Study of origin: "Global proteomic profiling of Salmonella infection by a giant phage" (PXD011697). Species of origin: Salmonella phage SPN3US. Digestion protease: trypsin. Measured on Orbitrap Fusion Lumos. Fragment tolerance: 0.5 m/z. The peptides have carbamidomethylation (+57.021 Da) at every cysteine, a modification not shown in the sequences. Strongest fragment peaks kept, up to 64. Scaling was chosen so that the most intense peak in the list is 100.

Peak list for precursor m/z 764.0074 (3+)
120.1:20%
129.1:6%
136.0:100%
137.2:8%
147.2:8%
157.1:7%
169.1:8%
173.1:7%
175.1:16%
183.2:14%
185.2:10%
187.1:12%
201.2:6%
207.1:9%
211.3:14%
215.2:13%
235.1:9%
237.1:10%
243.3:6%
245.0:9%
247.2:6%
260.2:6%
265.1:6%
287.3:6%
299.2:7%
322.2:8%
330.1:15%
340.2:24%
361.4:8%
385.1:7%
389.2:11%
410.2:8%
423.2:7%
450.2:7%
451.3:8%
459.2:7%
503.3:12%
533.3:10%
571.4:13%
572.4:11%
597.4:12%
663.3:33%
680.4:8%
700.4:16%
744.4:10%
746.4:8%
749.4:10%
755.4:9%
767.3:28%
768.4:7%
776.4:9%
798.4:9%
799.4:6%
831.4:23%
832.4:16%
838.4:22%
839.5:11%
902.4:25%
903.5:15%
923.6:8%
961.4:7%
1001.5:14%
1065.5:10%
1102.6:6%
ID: VDDEPLEYYTYASFM(ox)QFR
How sure: 0.99
Modifications: oxidation on M15
Calculated mass: 2288.9936 Da
Precursor error: +3.0 ppm
Intensity explained: 44%
Bonds covered: 13 of 17
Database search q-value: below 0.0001
Source protein: Uncharacterized protein (SPN3US_0031, G5DEC4)
Location: 470-487
Ions assigned: Y immonium = 136.0 | y7 = 902.4 | y6 = 831.4 | b14-H2O++ = 838.4 | F immonium = 120.1 | y1 = 175.1 | b3 = 330.1 | y7 isotope = 903.5 | b2 = 215.2 | a2 = 187.1 | y4 = 597.4 | y8 = 1065.5 | y8++ = 533.3 | y5 = 744.4 | b7 = 798.4 | y2 = 322.2 | y1-H2O = 157.1 | y3 = 450.2 | y4++ = 299.2 | b8 = 961.4 | b4 = 459.2